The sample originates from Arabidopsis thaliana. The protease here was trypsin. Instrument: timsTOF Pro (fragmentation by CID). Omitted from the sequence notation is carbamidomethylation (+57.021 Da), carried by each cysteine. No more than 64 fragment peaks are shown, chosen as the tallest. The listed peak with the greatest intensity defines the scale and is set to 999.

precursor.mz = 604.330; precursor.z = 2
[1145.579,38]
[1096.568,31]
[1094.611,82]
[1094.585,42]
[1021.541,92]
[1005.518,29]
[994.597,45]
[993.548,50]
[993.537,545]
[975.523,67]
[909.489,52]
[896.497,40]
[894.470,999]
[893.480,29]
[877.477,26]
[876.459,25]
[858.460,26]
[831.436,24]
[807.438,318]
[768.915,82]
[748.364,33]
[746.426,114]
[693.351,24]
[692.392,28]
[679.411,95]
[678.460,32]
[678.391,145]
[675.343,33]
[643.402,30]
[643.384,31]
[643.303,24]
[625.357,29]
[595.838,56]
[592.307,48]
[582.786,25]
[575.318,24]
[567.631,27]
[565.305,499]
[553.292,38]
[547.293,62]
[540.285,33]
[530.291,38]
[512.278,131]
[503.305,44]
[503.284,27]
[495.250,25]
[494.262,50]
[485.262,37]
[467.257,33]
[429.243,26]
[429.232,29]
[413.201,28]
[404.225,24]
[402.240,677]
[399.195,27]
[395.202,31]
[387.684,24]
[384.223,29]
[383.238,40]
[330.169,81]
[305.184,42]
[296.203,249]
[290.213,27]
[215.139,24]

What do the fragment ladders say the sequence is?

The neutral mass of the precursor (m/z 604.330, 2+) is 1206.645 Da.

y ions read from the C-terminal end; the starting point is water plus a proton (19.018):
y ion 305.184: +286.166 = an unassigned stretch
y ion 402.240: +97.056 = P
y ion 565.305: +163.065 = Y
y ion 678.391: +113.086 = L/I
y ion 807.438: +129.047 = E
y ion 894.470: +87.032 = S
y ion 993.537: +99.067 = V
y ion 1094.585: +101.048 = T
Gap between the last y ion and the whole peptide (MH+): 113.07 = L/I

Start at 1.007 (a proton) and follow the b series from the N-terminus:
b2 215.139: +214.132 = a gap that could be L/I + T
b ion 530.291: +315.152 = an unassigned stretch

Result: LTVSELYP[286.166 Da], incomplete where a mass is shown. I and L are not distinguished.

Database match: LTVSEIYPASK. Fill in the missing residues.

- ASK: calculated 286.164, observed 286.166
Whole peptide: calculated 1206.650 Da, measured 1206.645.

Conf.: 0.99
Peak annotations: b2 at 215.139, b3-H2O at 296.203, y3 at 305.184, internal SEI at 330.169, b4-H2O at 383.238, y4 at 402.240, y7++ at 404.225, internal VSEI at 429.243, b5-H2O at 512.278, b5 at 530.291, y5-H2O at 547.293, y5 at 565.305, b6-H2O at 625.357, y6 at 678.391, y7 at 807.438, y8-H2O at 876.459, y8 at 894.470, y9-H2O at 975.523, y9 at 993.537, y10 at 1094.585